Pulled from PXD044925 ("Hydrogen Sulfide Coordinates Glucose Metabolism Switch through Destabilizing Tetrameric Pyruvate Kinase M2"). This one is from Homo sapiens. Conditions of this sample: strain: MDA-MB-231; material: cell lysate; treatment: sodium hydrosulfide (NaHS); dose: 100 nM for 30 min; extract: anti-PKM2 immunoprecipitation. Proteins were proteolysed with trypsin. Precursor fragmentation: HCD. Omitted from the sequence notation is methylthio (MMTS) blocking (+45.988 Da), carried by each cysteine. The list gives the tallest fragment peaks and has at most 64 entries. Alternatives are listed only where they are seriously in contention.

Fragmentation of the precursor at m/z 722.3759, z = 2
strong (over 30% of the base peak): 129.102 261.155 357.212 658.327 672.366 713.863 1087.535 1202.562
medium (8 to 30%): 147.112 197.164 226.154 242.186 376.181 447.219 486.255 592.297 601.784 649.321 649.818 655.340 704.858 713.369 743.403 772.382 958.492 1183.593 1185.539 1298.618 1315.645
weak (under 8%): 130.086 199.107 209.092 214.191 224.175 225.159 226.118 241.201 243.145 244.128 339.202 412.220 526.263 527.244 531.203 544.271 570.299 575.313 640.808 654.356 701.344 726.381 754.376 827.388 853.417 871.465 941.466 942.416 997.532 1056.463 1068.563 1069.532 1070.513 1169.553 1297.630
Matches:
1. KLN(deam)ESQAPKADNK, 99%
Modifications: deamidation on N3 | Chemical formula: C60H102N18O23 | Calculated monoisotopic mass: 1442.7365 Da | Precursor mass error: +0.5 ppm | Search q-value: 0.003 | From protein: Immunoglobulin G-binding protein A (spa, P38507) | Protein's organism: Staphylococcus aureus | Precursor neutral mass: 1442.737 Da
Peak assignments: 129.102 -> y1-H2O, 130.086 -> y1-NH3, 147.112 -> y1, 214.191 -> a2, 224.175 -> b2-H2O, 225.159 -> b2-NH3, 226.154 -> internal PK, 242.186 -> b2, 243.145 -> y2-H2O, 244.128 -> y2-NH3, 261.155 -> y2, 339.202 -> b3-H2O, 357.212 -> b3, 376.181 -> y3, 412.220 -> internal PKAD, 447.219 -> y4, 486.255 -> b4, 526.263 -> internal PKADN, 544.271 -> y10^2, 575.313 -> y5, 592.297 -> b11^2, 601.784 -> y11^2, 640.808 -> b12-NH3^2, 649.321 -> b12^2, 649.818 -> y12-NH3^2, 654.356 -> y6-H2O, 655.340 -> y6-NH3, 658.327 -> y12^2, 672.366 -> y6, 701.344 -> b6, 713.369 -> p-H2O^2, 713.863 -> p-NH3^2, 726.381 -> y7-NH3, 743.403 -> y7, 754.376 -> b7-H2O, 772.382 -> b7, 871.465 -> y8, 941.466 -> y9-NH3, 958.492 -> y9, 997.532 -> b9, 1068.563 -> b10, 1069.532 -> y10-H2O, 1070.513 -> y10-NH3, 1087.535 -> y10, 1183.593 -> b11, 1185.539 -> y11-NH3, 1202.562 -> y11, 1297.630 -> b12, 1298.618 -> y12-NH3, 1315.645 -> y12